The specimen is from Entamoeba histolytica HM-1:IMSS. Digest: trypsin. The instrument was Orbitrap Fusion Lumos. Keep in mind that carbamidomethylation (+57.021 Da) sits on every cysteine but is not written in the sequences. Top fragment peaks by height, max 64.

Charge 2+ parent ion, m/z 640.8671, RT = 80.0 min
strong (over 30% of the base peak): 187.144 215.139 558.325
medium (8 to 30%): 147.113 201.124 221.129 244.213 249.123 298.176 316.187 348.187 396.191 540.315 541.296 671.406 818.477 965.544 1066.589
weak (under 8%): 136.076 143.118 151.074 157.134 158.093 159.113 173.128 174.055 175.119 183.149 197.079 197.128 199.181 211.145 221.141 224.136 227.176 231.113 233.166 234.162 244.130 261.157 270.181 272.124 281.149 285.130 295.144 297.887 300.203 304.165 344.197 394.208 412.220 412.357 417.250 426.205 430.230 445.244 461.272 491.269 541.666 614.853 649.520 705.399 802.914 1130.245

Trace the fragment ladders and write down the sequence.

The precursor's neutral mass is 1279.720 Da, given m/z 640.8671 and charge 2+.

The y ions, taken from the C-terminus, build up from water plus a proton (19.018):
y1 147.113: +128.095 = K
y2 261.157: +114.044 = N
y3 348.187: +87.030 = S
y4 461.272: +113.085 = L/I
y5 558.325: +97.053 = P
y6 671.406: +113.081 = L/I
y7 818.477: +147.071 = F
y8 965.544: +147.067 = F
y9 1066.589: +101.045 = T
Taking the last y ion from MH+ leaves 214.14 = possibly L/I + T (order not shown)

The b ladder begins at 1.007 (a proton) and is read from the N-terminus:
b2 215.139: +214.132 = possibly L/I + T (order not shown)
b3 316.187: +101.048 = T

The steps fix [gap 214.132]TFFLPLSNK, where a mass stands for residues that they leave open. Each L may be isoleucine.

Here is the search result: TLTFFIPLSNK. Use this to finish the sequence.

The gap of 214.132 is TL, calculated 214.132.
Whole peptide: calculated 1279.718 Da, measured 1279.720.

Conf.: 99%
Matched peaks: y1 = 147.11; int. LS-CO = 173.13; int. IP-CO = 183.15; a2 = 187.14; b2-H2O = 197.13; int. LS = 201.12; int. IP = 211.15; b2 = 215.14; int. TF-CO = 221.13; int. TF-H2O = 231.11; y2-NH3 = 244.13; int. TF = 249.12; y2 = 261.16; int. FF = 295.14; b3-H2O = 298.18; b3 = 316.19; y3 = 348.19; int. TFF = 396.19; int. PLSN = 412.22; b4-H2O = 445.24; y4 = 461.27; y5-H2O = 540.32; y5-NH3 = 541.30; y5 = 558.33; y6 = 671.41; b6-H2O = 705.40; y7 = 818.48; y8 = 965.54; y9 = 1066.59